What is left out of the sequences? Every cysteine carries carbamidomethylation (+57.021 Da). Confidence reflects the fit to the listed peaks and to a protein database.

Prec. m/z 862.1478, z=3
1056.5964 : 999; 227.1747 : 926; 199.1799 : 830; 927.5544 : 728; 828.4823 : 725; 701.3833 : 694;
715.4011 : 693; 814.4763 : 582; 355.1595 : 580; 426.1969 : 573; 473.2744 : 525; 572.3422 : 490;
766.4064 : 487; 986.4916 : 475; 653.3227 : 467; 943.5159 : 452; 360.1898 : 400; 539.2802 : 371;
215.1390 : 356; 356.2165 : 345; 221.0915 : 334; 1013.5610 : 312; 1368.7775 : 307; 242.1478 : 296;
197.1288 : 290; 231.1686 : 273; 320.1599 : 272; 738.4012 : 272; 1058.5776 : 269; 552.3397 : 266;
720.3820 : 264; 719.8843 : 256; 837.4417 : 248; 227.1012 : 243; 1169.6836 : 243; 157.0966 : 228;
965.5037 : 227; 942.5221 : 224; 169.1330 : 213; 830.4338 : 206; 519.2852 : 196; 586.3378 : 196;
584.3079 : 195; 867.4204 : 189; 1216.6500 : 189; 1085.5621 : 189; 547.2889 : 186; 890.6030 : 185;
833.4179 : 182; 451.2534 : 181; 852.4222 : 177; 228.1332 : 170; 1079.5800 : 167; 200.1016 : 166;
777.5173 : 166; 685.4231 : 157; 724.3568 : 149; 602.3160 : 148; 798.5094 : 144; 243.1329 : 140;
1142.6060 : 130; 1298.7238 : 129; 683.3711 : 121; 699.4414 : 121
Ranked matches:
- LLEPVYLVEIQAPEQALGGIYGVL | 0.90
Modifications: none | Chemical formula: C122H194N26O35 | Error: +0.6 ppm | Explained intensity: 53% | Residues the ladder does not order: P4-V5, Q11-A12, P13-I20, Y21-G22, V23-L24
Annotated peaks:
1056.5964 : 999 <b9>; 227.1747 : 926 <b2>; 199.1799 : 830 <a2>; 927.5544 : 728 <b8>; 828.4823 : 725 <b7>; 701.3833 : 694 <int PVYLVE>;
715.4011 : 693 <b6>; 814.4763 : 582 <unassigned>; 355.1595 : 580 <int PEQ>; 426.1969 : 573 <int QAPE>; 473.2744 : 525 <int PVYL>; 572.3422 : 490 <int PVYLV>;
766.4064 : 487 <unassigned>; 986.4916 : 475 <unassigned>; 653.3227 : 467 <unassigned>; 943.5159 : 452 <unassigned>; 360.1898 : 400 <int PVY>; 539.2802 : 371 <int PEQAL>;
215.1390 : 356 <unassigned>; 356.2165 : 345 <b3>; 221.0915 : 334 <unassigned>; 1013.5610 : 312 <unassigned>; 1368.7775 : 307 <b12>; 242.1478 : 296 <int ALG>;
197.1288 : 290 <unassigned>; 231.1686 : 273 <y2>; 320.1599 : 272 <int YGV>; 738.4012 : 272 <unassigned>; 1058.5776 : 269 <unassigned>; 552.3397 : 266 <b5>;
720.3820 : 264 <unassigned>; 719.8843 : 256 <unassigned>; 837.4417 : 248 <unassigned>; 227.1012 : 243 <unassigned>; 1169.6836 : 243 <b10>; 157.0966 : 228 <unassigned>;
965.5037 : 227 <unassigned>; 942.5221 : 224 <unassigned>; 169.1330 : 213 <unassigned>; 830.4338 : 206 <unassigned>; 519.2852 : 196 <unassigned>; 586.3378 : 196 <unassigned>;
584.3079 : 195 <unassigned>; 867.4204 : 189 <unassigned>; 1216.6500 : 189 <y12>; 1085.5621 : 189 <unassigned>; 547.2889 : 186 <unassigned>; 890.6030 : 185 <unassigned>;
833.4179 : 182 <unassigned>; 451.2534 : 181 <y4>; 852.4222 : 177 <unassigned>; 228.1332 : 170 <int LGG>; 1079.5800 : 167 <unassigned>; 200.1016 : 166 <unassigned>;
777.5173 : 166 <unassigned>; 685.4231 : 157 <unassigned>; 724.3568 : 149 <unassigned>; 602.3160 : 148 <unassigned>; 798.5094 : 144 <unassigned>; 243.1329 : 140 <unassigned>;
1142.6060 : 130 <unassigned>; 1298.7238 : 129 <unassigned>; 683.3711 : 121 <unassigned>; 699.4414 : 121 <unassigned>

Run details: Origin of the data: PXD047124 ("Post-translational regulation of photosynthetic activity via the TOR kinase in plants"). The sample analysed here came from Nicotiana benthamiana. Sample conditions: material: leaf; treatment: AZD-8055 (TOR inhibitor); dose: 10 µM. Peptides were produced with trypsin as the protease. Peptides were fragmented with HCD and the spectra were recorded on Q Exactive.